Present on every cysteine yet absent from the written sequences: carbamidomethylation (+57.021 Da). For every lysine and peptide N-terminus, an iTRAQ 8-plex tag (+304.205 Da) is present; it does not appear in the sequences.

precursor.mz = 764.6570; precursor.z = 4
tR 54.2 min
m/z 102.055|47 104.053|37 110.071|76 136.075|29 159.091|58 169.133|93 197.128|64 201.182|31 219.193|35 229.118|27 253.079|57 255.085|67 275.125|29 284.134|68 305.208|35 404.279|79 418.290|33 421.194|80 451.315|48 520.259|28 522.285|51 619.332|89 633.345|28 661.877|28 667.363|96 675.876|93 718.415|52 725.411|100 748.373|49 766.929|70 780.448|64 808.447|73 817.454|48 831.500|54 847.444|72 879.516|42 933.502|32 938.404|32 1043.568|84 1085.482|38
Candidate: VWQIPDHGLVTTMTEPVVDLVHHQ 99%
PTMs: only the fixed ones; Molecular formula: C131[13C]7H215N36[15N]O39S; Precursor mass error: +2.8 ppm; Intensity explained: 72%; Bonds covered: 14 of 23; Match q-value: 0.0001; From protein: Coronin (C7M84_011876, A0A423T0V7); Protein positions: 111-134; Protein's organism: Penaeus vannamei; Measured neutral mass: 3054.599 Da; Cleavage: one end was not made by the enzyme; Residues the ladder does not order: W2-Q3, P5-D6, H7-G8, T11-E15, P16-V17, H23-Q24
Identified fragments: 284.13 y2, 421.19 y3, 520.26 y4, 633.35 y5, 748.37 y6, 847.44 y7, 522.29 y9^2, 404.28 b1, 718.42 b3, 831.50 b4, 1043.57 b6, 619.33 b8^2, 675.88 b9^2, 725.41 b10^2, 667.36 b9-NH3^2, 766.93 b11-H2O^2, 817.45 b12-H2O^2, 933.50 b14-H2O^2, 169.13 int(PV-CO), 197.13 int(PV), 229.12 int(DL), 275.13 int(HH), 102.06 E immonium, 104.05 M immonium, 110.07 H immonium, 159.09 W immonium

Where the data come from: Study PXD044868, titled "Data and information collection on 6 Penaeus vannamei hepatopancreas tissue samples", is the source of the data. The sample was obtained from Penaeus vannamei. The sample: material: hepatopancreas; treatment: white spot syndrome virus infection; time: 12 h post infection. Cleavage enzyme: trypsin. The peptides were measured on Q Exactive HF.